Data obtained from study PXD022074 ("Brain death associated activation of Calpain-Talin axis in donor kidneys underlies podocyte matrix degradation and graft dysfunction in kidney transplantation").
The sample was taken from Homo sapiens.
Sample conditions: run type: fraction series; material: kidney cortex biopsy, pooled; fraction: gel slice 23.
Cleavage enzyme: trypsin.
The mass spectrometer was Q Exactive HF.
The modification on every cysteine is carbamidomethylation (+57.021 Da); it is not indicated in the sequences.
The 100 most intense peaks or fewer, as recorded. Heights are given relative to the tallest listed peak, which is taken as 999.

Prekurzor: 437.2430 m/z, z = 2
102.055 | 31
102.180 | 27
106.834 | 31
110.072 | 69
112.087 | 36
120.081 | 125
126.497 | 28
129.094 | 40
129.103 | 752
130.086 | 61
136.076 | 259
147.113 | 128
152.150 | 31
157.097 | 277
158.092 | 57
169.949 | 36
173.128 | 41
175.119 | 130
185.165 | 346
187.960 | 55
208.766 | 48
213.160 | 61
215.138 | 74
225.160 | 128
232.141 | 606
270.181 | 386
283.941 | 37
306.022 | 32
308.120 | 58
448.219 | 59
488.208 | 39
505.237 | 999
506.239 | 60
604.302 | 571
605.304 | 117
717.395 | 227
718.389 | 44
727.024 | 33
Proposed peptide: GVLVGTDGR (very strong)
PTMs: none
Intensity explained: 77%
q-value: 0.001
Source protein: PDZK1-interacting protein 1 (PDZK1IP1, Q13113)
Species: Homo sapiens
Neutral mass: 872.471 Da
Explained peaks:
* 112.087 = imm. R-NH3
* 129.103 = a2
* 157.097 = b2
* 158.092 = y1-NH3
* 175.119 = y1
* 185.165 = int VL-CO
* 213.160 = int VL
* 232.141 = y2
* 270.181 = b3
* 448.219 = y4
* 488.208 = y5-NH3
* 505.237 = y5
* 506.239 = y5 M+1
* 604.302 = y6
* 605.304 = y6 M+1
* 717.395 = y7